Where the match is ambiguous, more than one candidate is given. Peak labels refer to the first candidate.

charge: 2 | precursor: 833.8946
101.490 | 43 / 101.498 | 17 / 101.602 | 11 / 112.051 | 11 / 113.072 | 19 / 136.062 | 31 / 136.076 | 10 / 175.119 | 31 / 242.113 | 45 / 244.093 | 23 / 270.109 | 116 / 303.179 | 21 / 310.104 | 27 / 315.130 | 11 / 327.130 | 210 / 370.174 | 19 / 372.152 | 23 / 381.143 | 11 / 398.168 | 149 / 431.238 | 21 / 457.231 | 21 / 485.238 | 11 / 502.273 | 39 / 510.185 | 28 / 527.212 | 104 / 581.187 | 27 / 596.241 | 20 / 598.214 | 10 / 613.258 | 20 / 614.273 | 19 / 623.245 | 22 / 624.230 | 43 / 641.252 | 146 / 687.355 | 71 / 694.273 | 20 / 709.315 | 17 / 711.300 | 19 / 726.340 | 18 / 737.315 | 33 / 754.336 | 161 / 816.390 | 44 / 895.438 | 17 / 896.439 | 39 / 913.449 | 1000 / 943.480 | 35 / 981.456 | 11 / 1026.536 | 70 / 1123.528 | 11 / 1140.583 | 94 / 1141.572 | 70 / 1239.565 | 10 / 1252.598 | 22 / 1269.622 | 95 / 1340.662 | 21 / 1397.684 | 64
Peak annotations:
- a1, 113.072
- y1, 175.119
- a2, 242.113
- internal EN, 244.093
- b2, 270.109
- y2, 303.179
- b3-NH3, 310.104
- internal AEN, 315.130
- b3, 327.130
- a4, 370.174
- internal GAEN, 372.152
- b4-NH3, 381.143
- b4, 398.168
- y3, 431.238
- y8 2+, 457.231
- y4, 502.273
- b5-NH3, 510.185
- b5, 527.212
- a6, 613.258
- b6-H2O, 623.245
- b6-NH3, 624.230
- b6, 641.252
- y6, 687.355
- a7, 726.340
- b7-NH3, 737.315
- b7, 754.336
- y7, 816.390
- y8-H2O, 895.438
- y8, 913.449
- y9, 1026.536
- y10, 1140.583
- y11-NH3, 1252.598
- y11, 1269.622
- y12, 1340.662
- y13, 1397.684
Likeliest peptide: [+26.0157]-NEGAENIPEGQAQQR (confidence 85%)
Monoisotopic mass: 1665.7707 Da | Explained intensity: 87% | Protein match: Y-box-binding protein 1 (YBX1, Q06066) | Location: 168-182 | Protein's organism: Gallus gallus | Neutral mass: 1665.775 Da | Residues whose order the peaks leave open: N1-E2, G10-Q11

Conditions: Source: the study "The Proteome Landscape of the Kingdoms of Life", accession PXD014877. Sample details: organism: Gallus gallus; fraction: high-pH fraction 7. The enzyme used for digestion was trypsin. Instrument: Q Exactive, HCD.